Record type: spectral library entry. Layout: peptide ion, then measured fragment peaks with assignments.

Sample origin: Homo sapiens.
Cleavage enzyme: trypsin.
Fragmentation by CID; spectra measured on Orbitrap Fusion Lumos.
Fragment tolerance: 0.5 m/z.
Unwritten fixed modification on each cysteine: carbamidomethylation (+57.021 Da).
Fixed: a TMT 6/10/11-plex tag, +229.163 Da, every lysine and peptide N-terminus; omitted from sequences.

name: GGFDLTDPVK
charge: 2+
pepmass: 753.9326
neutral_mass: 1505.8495
moz: [230.1, 376.3, 475.3, 491.3, 515.3, 554.3, 571.4, 572.4, 605.3, 606.3, 607.3, 628.3, 675.5, 687.5, 696.6, 699.4, 704.5, 718.3, 719.5, 722.1, 724.2, 731.1, 732.1, 733.1, 733.8, 736.1, 742.0, 744.9, 788.4, 808.4, 820.5, 838.4, 879.6, 901.6, 902.4, 917.4, 934.7, 935.6, 936.6, 992.6, 1016.6, 1107.6, 1131.6, 1277.7, 1348.7, 1349.7, 1350.7, 1351.8, 1352.7]
relInt: [2, 10, 1, 3, 4, 1, 2, 100, 1, 25, 1, 1, 2, 4, 1, 2, 1, 2, 4, 2, 1, 4, 3, 1, 1, 2, 1, 4, 3, 3, 3, 1, 1, 14, 1, 2, 3, 93, 2, 3, 5, 1, 5, 3, 5, 6, 2, 4, 3]
ion: [null, "y1", null, "b3", null, null, null, "y3", null, "b4", "b4 iso1", null, null, "y4", null, null, null, null, "b5", null, null, null, null, null, null, null, null, "p-H2O²⁺", "y5", null, "b6", null, null, "y6", "y6 iso1", "b7-H2O", null, "b7", "b7 iso1", null, "y7", null, "b9", null, null, null, null, null, null]
Assignment confidence: almost certain, 99%

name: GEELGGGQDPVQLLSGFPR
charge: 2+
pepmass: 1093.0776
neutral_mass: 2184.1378
moz: [388.2, 416.3, 476.3, 517.3, 545.3, 546.2, 563.3, 630.4, 658.4, 659.4, 676.5, 677.6, 715.5, 716.4, 755.7, 772.5, 773.5, 789.6, 790.5, 829.5, 830.5, 846.3, 900.6, 917.6, 918.6, 957.5, 958.5, 975.5, 1054.6, 1055.6, 1056.5, 1071.7, 1072.6, 1073.6, 1075.7, 1084.8, 1096.7, 1113.7, 1114.7, 1115.7, 1228.7, 1229.7, 1268.7, 1269.7, 1357.9, 1396.8, 1397.8, 1413.8, 1414.8, 1470.9, 1471.8, 1509.8, 1510.8, 1527.8, 1528.8, 1622.9, 1624.0, 1640.9, 1641.9, 1711.0, 1752.9, 1771.0, 1915.0, 1957.1]
relInt: [3, 5, 2, 5, 13, 4, 5, 2, 9, 4, 4, 2, 6, 2, 6, 5, 3, 5, 3, 3, 2, 2, 2, 4, 4, 8, 5, 2, 3, 5, 2, 2, 73, 67, 3, 5, 2, 77, 100, 5, 4, 6, 4, 5, 2, 3, 5, 2, 4, 3, 5, 3, 8, 7, 18, 3, 7, 3, 11, 3, 2, 5, 6, 3]
ion: ["a2", "b2", "y4", "a3", "b3", null, "y5", "a4", "b4", null, "y6", "y6 iso1", "b5", "b5 iso1", null, null, null, "y7", "y7 iso1", "b7", "b7 iso1", null, "y8-NH3", "y8", null, "b8", "b8 iso1", null, "b9-H2O", "b9-NH3", "b9-NH3 iso1", null, "b9", null, null, null, "y10-NH3", "y10", null, null, "y11", null, "b11", null, null, null, null, "y13", null, "y14", null, null, "y15-NH3", "y15", null, null, "y16-NH3", "y16", null, null, "y17-NH3", null, null, null]
Assignment confidence: almost certain, 99%

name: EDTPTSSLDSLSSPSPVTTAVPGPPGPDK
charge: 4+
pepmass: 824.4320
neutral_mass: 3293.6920
moz: [371.8, 376.3, 420.4, 497.5, 498.4, 521.9, 530.9, 546.9, 575.3, 588.5, 622.7, 632.0, 645.4, 679.3, 680.0, 688.6, 699.5, 705.6, 717.2, 723.2, 729.3, 732.1, 735.4, 742.5, 743.5, 744.5, 753.5, 754.5, 756.2, 757.6, 762.3, 766.4, 767.0, 768.3, 775.6, 792.4, 839.5, 840.4, 841.4, 860.5, 873.5, 874.1, 905.5, 917.3, 927.5, 928.5, 960.7, 961.6, 993.6, 994.6, 1017.4, 1060.6, 1093.3, 1102.3, 1133.9, 1142.9, 1151.9, 1152.6, 1228.8, 1244.6, 1375.7, 1376.7, 1549.8, 1550.8]
relInt: [5, 4, 28, 100, 4, 5, 4, 4, 3, 7, 4, 12, 4, 35, 26, 21, 4, 4, 4, 21, 16, 24, 9, 6, 3, 4, 14, 5, 7, 3, 10, 20, 23, 23, 4, 3, 5, 9, 4, 3, 29, 48, 4, 20, 11, 5, 37, 4, 50, 28, 3, 3, 11, 9, 7, 9, 60, 12, 6, 3, 5, 5, 4, 3]
ion: ["y5²⁺", "y1", "y6²⁺", "y8²⁺", null, null, null, "y9²⁺", "b3", null, null, "b10²⁺", "y4", null, null, "b11²⁺", null, null, null, null, null, "b12²⁺", null, "y5", "y5 iso1", null, null, null, null, null, null, null, null, null, null, null, "y6", null, null, "b6", "y16²⁺", null, null, "y17²⁺", null, null, "y18²⁺", null, "y8", "y8 iso1", null, null, "b20-H2O²⁺", "b20²⁺", null, "b21-H2O²⁺", "b21²⁺", null, "b23²⁺", "b10-H2O", "b11", "b11 iso1", "b13", "b13 iso1"]
Assignment confidence: almost certain, 99%

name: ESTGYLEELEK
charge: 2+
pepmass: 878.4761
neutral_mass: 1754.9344
moz: [331.2, 359.3, 376.2, 446.3, 487.3, 505.3, 519.3, 529.3, 547.3, 604.4, 616.1, 618.4, 719.8, 728.5, 729.5, 739.5, 747.5, 767.4, 799.5, 800.2, 801.4, 814.6, 832.5, 845.3, 846.5, 847.7, 852.6, 854.5, 855.5, 856.4, 857.6, 858.5, 860.5, 863.9, 867.4, 869.5, 880.5, 981.5, 989.6, 1009.5, 1110.5, 1120.5, 1138.6, 1139.6, 1152.7, 1209.7, 1251.7, 1292.7, 1310.7, 1352.7, 1379.8, 1380.7, 1381.7, 1397.8, 1398.8, 1508.8, 1526.8, 1580.8, 1583.8, 1597.9, 1598.9, 1599.8, 1600.8, 1601.8]
relInt: [17, 38, 64, 21, 9, 41, 13, 9, 22, 35, 13, 82, 15, 7, 14, 32, 88, 89, 9, 18, 16, 15, 10, 23, 21, 12, 11, 9, 11, 24, 14, 28, 27, 8, 6, 59, 10, 6, 57, 94, 10, 7, 100, 7, 28, 68, 52, 7, 46, 6, 10, 95, 6, 94, 33, 8, 33, 12, 14, 83, 86, 33, 55, 65]
ion: ["a1", "b1", "y1", "b2", "y2-H2O", "y2", "a3", "b3-H2O", "b3", "b4", null, "y3", null, null, "y4-H2O", null, "y4", "b5", null, null, null, null, null, null, null, null, null, null, null, null, null, "y5-H2O", null, null, null, "p-H2O²⁺", "b6", "a7", "y6", "b7", "a8", "b8-H2O", "b8", "b8 iso1", "y7", "y8", "b9", "y9-H2O", "y9", "a10", "y10-H2O", "b10", "b10 iso1", "y10", "y10 iso1", null, null, null, null, null, null, null, null, null]
Assignment confidence: almost certain, 99%

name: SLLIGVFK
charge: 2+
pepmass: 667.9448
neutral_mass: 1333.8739
moz: [230.2, 289.3, 299.2, 316.3, 317.3, 375.7, 376.4, 402.3, 412.3, 429.4, 430.4, 515.5, 522.5, 523.4, 524.3, 525.4, 542.6, 543.4, 544.5, 589.3, 590.3, 622.5, 628.5, 644.2, 645.0, 650.1, 653.1, 655.5, 656.5, 657.5, 659.0, 678.7, 679.5, 680.6, 713.6, 714.5, 784.6, 791.8, 792.6, 793.6, 812.7, 905.7, 906.6, 931.7, 959.7, 977.8, 1018.8, 1087.8, 1105.8, 1159.8, 1162.8, 1176.9, 1177.8, 1178.8, 1179.8, 1180.8]
relInt: [13, 4, 1, 1, 16, 1, 21, 8, 4, 3, 41, 9, 1, 52, 2, 2, 4, 92, 2, 2, 2, 18, 6, 2, 1, 2, 3, 1, 60, 2, 22, 2, 100, 2, 30, 1, 6, 1, 69, 3, 35, 35, 1, 2, 15, 4, 17, 1, 16, 2, 2, 24, 25, 10, 17, 18]
ion: [null, "a1", null, null, "b1", null, "y1", "a2", "b2-H2O", null, "b2", "a3", null, "y2", "y2 iso1", "b3-H2O", null, "b3", "b3 iso1", null, null, "y3", "a4", null, null, null, null, null, "b4", "b4 iso1", "p-H2O²⁺", null, "y4", "y4 iso1", "b5", "b5 iso1", "a6", null, "y5", "y5 iso1", "b6", "y6", "y6 iso1", null, "b7", null, "y7", null, null, null, null, null, null, null, null, null]
Assignment confidence: almost certain, 99%

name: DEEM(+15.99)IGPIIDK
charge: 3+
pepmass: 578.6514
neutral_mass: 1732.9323
moz: [183.2, 265.9, 355.1, 357.1, 376.3, 377.3, 398.9, 408.0, 408.8, 418.4, 432.4, 433.3, 436.6, 461.0, 475.3, 490.3, 491.4, 492.4, 493.3, 504.3, 509.6, 514.4, 530.4, 531.4, 536.8, 540.2, 546.2, 547.2, 551.7, 552.4, 553.4, 555.3, 557.1, 558.9, 561.1, 563.1, 564.4, 565.7, 566.4, 570.2, 573.1, 602.7, 603.4, 604.4, 605.5, 607.7, 608.8, 622.7, 623.5, 642.9, 653.3, 680.5, 717.5, 750.4, 751.3, 789.4, 814.6, 815.6, 863.5, 864.4, 920.5, 921.5, 922.5, 1131.6]
relInt: [5, 4, 6, 9, 31, 6, 5, 85, 7, 4, 9, 10, 38, 38, 4, 12, 72, 30, 8, 14, 18, 17, 17, 8, 6, 6, 5, 7, 21, 35, 14, 5, 9, 6, 9, 10, 7, 31, 74, 12, 6, 5, 15, 63, 28, 5, 11, 100, 23, 9, 9, 15, 5, 11, 7, 5, 17, 16, 18, 20, 35, 38, 6, 5]
ion: [null, null, null, null, "y1", "y1 iso1", "y5-H2O²⁺", "y5²⁺", null, null, "b5²⁺", null, "y6²⁺", "b6²⁺", null, null, "y2", "y2 iso1", null, null, "b7²⁺", null, null, null, null, null, null, null, null, null, null, null, null, null, null, null, null, "b8²⁺", "y8²⁺", null, null, null, "b3", "y3", "y3 iso1", null, null, "b9²⁺", null, null, null, null, "y4", "b4", null, null, "y5", null, "b5", null, "b6", null, null, "y8"]
Assignment confidence: almost certain, 99%